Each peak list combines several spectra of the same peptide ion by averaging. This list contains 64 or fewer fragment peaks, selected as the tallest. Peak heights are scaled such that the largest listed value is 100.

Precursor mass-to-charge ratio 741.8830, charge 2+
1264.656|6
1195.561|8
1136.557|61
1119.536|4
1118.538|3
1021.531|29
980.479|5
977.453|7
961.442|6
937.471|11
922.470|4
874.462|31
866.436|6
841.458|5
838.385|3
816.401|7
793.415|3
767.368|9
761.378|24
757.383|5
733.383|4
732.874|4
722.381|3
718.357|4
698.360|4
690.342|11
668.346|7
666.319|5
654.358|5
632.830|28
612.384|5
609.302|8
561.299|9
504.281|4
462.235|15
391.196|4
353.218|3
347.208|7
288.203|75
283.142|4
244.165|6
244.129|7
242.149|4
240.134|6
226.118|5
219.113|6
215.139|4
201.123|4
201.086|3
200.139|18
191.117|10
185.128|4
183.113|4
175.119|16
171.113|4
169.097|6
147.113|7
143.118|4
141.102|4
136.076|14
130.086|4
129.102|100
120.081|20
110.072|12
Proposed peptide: FAKN[Deamidated]FLAETGDIR [0.99]
Modified residues: deamidation on N4; Calculated mass: 1481.7514 Da; Matched intensity: 60%; Bond coverage: 10 of 12; Order not fixed by the main ion series: T9-D11
Fragment annotation:
1264.656|6 <y11>
1195.561|8 <b11>
1136.557|61 <y10>
1119.536|4 <y10-17>
1118.538|3 <y10-18>
1021.531|29 <y9>
980.479|5 <?>
977.453|7 <?>
961.442|6 <?>
937.471|11 <?>
922.470|4 <b8>
874.462|31 <y8>
866.436|6 <?>
841.458|5 <?>
838.385|3 <?>
816.401|7 <?>
793.415|3 <?>
767.368|9 <?>
761.378|24 <y7>
757.383|5 <?>
733.383|4 <p-18^2 isotope>
732.874|4 <p-18^2>
722.381|3 <b6>
718.357|4 <?>
698.360|4 <?>
690.342|11 <y6>
668.346|7 <y12^2>
666.319|5 <?>
654.358|5 <?>
632.830|28 <y11^2>
612.384|5 <?>
609.302|8 <b5>
561.299|9 <y5>
504.281|4 <internal-KN[Deamidated]FL>
462.235|15 <b4>
391.196|4 <internal-KN[Deamidated]F>
353.218|3 <?>
347.208|7 <b3>
288.203|75 <y2>
283.142|4 <?>
244.165|6 <?>
244.129|7 <internal-KN[Deamidated]>
242.149|4 <?>
240.134|6 <?>
226.118|5 <?>
219.113|6 <b2>
215.139|4 <?>
201.123|4 <?>
201.086|3 <internal-AE>
200.139|18 <internal-AK>
191.117|10 <a2>
185.128|4 <internal-LA>
183.113|4 <?>
175.119|16 <y1>
171.113|4 <?>
169.097|6 <?>
147.113|7 <?>
143.118|4 <?>
141.102|4 <?>
136.076|14 <?>
130.086|4 <?>
129.102|100 <?>
120.081|20 <immonium F>
110.072|12 <?>

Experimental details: The sample was taken from Escherichia coli. Fragmentation: HCD.